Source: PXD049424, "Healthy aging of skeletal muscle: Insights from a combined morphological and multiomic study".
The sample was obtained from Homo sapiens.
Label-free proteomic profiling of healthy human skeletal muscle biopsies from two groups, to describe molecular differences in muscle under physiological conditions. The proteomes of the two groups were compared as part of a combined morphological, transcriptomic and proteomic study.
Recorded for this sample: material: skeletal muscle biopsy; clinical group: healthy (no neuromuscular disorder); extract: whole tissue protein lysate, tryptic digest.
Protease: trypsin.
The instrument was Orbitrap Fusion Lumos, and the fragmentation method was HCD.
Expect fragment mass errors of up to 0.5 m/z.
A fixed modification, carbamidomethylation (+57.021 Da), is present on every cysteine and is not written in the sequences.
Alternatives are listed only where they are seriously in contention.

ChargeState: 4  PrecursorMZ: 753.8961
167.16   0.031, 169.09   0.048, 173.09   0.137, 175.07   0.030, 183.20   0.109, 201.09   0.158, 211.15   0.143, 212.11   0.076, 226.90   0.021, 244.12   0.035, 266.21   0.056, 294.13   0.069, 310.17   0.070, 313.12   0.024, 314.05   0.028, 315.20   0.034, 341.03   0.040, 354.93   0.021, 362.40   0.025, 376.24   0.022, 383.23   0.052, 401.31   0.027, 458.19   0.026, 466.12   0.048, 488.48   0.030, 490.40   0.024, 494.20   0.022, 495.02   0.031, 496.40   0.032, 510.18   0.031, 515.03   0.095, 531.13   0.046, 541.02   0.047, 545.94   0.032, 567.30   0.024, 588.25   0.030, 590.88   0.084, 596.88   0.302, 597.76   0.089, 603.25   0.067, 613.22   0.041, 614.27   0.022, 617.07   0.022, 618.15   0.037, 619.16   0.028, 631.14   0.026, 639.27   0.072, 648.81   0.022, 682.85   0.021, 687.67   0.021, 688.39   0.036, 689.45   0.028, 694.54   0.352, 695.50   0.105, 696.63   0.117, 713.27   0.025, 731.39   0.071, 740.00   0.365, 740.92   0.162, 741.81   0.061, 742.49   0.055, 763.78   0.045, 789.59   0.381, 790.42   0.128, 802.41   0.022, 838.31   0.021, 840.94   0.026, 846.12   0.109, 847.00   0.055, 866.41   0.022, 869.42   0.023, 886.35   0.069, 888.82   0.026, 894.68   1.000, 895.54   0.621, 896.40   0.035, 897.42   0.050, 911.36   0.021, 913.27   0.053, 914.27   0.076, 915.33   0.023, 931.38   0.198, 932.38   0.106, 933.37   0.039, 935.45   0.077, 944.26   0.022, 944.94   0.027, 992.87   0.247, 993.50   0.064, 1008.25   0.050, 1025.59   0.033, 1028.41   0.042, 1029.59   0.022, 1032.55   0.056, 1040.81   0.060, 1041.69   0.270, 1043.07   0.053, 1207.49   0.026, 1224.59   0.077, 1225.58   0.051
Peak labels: y15^2+ = 894.68; y13^2+ = 789.59; y12^2+ = 740.00; y18^3+ = 694.54; y15^3+ = 596.88; y17^2+ = 992.87; b9 = 931.38; b2 = 201.09; a2 = 173.09; y11^2+ = 696.63; b2-H2O = 183.20; y14^2+ = 846.12; b9 isotope = 932.38; y8 = 935.45; b12 = 1224.59; b4-H2O = 383.23; b12 isotope = 1225.58; b10 = 1028.41; y5 = 613.22; b7 = 688.39; y1 = 175.07; b12-NH3 = 1207.49; b10 isotope = 1029.59; y5 isotope = 614.27; y7 = 838.31
What it could be:
- SLLSSAENEPPVPLVSNWRPPQPINNR as its M+1 isotope [uncertain]
- SLLSSAENEPPVPLVSN[+0.9840]WRPPQPINNR [outside chance]
- SLLSSAEN[+0.9840]EPPVPLVSNWRPPQPINNR [outside chance]
Precursor neutral mass: 3011.555 Da (M+1 peak)